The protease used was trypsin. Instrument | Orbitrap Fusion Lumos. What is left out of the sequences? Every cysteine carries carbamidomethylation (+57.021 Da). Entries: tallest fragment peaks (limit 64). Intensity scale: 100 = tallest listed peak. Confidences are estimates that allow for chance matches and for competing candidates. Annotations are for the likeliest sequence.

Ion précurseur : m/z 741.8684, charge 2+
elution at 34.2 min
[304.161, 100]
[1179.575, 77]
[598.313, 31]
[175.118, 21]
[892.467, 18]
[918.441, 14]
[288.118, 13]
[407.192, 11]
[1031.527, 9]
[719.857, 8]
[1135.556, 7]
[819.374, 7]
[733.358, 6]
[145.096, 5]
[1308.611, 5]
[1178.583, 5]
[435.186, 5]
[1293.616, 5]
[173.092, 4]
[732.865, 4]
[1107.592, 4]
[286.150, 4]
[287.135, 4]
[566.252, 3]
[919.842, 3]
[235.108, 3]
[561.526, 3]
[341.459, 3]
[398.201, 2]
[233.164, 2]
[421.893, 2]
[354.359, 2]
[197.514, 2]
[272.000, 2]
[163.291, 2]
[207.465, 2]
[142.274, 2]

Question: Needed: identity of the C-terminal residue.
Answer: R = arginine.

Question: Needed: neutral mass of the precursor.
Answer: It is 1481.722 Da, since (m/z − 1.00728) × 2 gives that value.

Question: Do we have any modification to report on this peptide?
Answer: The answer is no.

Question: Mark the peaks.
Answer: 145.10 a2, 173.09 b2, 175.12 y1, 286.15 y2-H2O, 287.14 y2-NH3, 288.12 b3, 304.16 y2, 407.19 a4, 435.19 b4, 566.25 y4, 598.31 y9++, 732.87 precursor-H2O++, 733.36 precursor-NH3++, 819.37 y6-NH3, 918.44 y7-NH3, 1031.53 y8-NH3, 1178.58 y9-NH3, 1179.58 b10, 1293.62 y10-NH3, 1308.61 b11

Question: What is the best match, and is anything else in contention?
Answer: {"TADFIVNRFDER": 0.99}

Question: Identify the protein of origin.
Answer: Iron-containing alcohol dehydrogenase (Fjoh_0760, A5FLW9), residues 350 to 361.